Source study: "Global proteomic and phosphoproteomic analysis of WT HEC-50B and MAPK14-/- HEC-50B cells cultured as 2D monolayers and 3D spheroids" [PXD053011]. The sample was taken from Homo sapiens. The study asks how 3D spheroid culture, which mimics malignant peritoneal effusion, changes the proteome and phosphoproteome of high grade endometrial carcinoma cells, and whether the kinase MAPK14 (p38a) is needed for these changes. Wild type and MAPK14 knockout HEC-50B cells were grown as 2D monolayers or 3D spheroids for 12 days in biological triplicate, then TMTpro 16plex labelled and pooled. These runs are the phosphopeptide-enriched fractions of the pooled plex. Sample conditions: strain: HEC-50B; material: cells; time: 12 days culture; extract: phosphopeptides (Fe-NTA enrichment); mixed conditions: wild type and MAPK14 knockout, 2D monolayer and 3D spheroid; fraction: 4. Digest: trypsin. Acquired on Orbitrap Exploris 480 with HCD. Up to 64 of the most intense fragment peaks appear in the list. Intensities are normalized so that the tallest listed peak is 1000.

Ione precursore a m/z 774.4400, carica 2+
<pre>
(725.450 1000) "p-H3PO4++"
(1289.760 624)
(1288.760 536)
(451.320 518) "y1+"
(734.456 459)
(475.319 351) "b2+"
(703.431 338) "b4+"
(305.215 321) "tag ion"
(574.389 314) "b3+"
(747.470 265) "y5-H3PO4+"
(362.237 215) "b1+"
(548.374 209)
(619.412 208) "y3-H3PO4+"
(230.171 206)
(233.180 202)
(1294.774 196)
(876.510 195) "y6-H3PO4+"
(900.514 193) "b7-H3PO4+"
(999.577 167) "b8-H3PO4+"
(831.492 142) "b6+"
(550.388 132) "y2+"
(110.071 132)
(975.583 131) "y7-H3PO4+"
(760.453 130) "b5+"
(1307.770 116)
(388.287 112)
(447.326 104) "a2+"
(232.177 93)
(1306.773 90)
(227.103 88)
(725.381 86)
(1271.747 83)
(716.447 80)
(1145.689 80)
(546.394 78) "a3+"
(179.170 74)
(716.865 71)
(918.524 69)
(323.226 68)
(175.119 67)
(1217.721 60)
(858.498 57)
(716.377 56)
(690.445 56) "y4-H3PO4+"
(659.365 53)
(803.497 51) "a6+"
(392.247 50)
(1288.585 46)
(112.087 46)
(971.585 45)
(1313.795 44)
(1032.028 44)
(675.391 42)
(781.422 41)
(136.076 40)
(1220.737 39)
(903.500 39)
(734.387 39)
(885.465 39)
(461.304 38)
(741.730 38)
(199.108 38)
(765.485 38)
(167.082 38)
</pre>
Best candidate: (+304.21)-GLVEGAS(+79.97)VK(+304.21), probability 0.99
Error: +2.4 ppm | Share of listed intensity explained: 51% | Bond coverage: 8 of 8 | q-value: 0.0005 | From protein: Nestin (NES, P48681) | Taxon: Homo sapiens | Order not shown by the fragments: none